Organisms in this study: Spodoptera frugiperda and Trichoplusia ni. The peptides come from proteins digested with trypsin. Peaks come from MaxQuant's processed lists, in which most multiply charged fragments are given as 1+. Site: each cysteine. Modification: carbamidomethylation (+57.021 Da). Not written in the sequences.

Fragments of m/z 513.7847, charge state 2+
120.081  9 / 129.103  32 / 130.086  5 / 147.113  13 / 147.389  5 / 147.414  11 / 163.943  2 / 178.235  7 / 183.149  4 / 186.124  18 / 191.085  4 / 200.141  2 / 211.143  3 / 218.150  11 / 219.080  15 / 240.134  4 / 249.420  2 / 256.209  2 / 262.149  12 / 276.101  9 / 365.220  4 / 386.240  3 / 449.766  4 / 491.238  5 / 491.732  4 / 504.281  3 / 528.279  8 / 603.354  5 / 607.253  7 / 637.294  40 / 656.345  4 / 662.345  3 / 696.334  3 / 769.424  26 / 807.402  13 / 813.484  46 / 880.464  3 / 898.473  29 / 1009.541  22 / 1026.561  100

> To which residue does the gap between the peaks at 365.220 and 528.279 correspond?
gap=163.059; residue=tyrosine (Y); residue mass=163.063

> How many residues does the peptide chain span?
It has 8 residues.

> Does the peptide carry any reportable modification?
Negative.

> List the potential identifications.
KELQYFAK - very high, 99%

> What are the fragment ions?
{"120.081": "imm(F)", "129.103": "y1-H2O", "130.086": "y1-NH3", "147.113": "y1", "200.141": "y2-H2O", "218.150": "y2", "240.134": "b2-H2O", "365.220": "y3", "528.279": "y4", "656.345": "y5", "662.345": "b5", "769.424": "y6", "880.464": "b7", "898.473": "y7", "1026.561": "p"}

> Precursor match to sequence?
Theoretical m/z 513.7846; mass error +0.3 ppm.

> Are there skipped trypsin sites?
1 altogether: after K1.

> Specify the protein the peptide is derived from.
Phosphoglycerate kinase (LOC118262502, A0A0K2CTV7, Spodoptera frugiperda), residues 190 to 197 (other genes whose proteins hold it: 1).